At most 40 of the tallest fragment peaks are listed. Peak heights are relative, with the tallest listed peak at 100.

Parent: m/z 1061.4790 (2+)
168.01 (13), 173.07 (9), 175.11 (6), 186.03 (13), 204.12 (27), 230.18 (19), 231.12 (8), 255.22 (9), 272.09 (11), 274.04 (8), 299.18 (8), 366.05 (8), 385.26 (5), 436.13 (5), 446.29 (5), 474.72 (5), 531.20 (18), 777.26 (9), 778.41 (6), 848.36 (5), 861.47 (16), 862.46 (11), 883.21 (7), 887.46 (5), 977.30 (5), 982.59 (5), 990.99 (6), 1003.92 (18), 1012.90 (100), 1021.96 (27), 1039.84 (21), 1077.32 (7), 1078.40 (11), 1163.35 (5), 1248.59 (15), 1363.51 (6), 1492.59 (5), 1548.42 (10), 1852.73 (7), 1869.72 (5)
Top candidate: [TMT6plex]-S[Phospho]FSEDAVTDSSGSGTLPR 0.90; alternatively [TMT6plex]-SFS[Phospho]EDAVTDSSGSGTLPR 0.05
Modifications: a TMT 6/10/11-plex tag on the N-terminus and phosphorylation on S1
Chemical formula: C82[13C]4H138N22[15N]O37P
Calculated monoisotopic mass: 2120.9466 Da
Mass error: -1.5 ppm
Backbone bonds with an ion: 6 of 17
Organism: Homo sapiens
Measured neutral mass: 2120.943 Da
Order not fixed by the main ion series: S1-V7, T8-D9, S10-G12, S13-T15
What each peak is for the leading candidate: 1012.90 (prec-H3PO4++) | 861.47 (y(9)+) | 272.09 (y(2)+) | 862.46 (y(9)+ iso1) | 777.26 (b(5)-H3PO4+) | 255.22 (y(2)-NH3+) | 1077.32 (y(11)+) | 175.11 (y(1)+) | 778.41 (b(5)-H3PO4+ iso1) | 446.29 (b(2)-H3PO4+) | 385.26 (y(3)+) | 1163.35 (b(9)-H3PO4+) | 848.36 (b(6)-H3PO4+) | 1492.59 (b(12)+)

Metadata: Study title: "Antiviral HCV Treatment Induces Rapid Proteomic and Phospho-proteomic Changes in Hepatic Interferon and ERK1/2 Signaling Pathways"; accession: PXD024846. Taxon: Homo sapiens. Experimental condition: material: liver biopsy; clinical group: chronic hepatitis C virus infection; treatment: before and after direct-acting antiviral therapy mixed in TMT plex. MS used: Orbitrap Fusion. Low-resolution MS/MS; allow 0.5 m/z on fragment masses.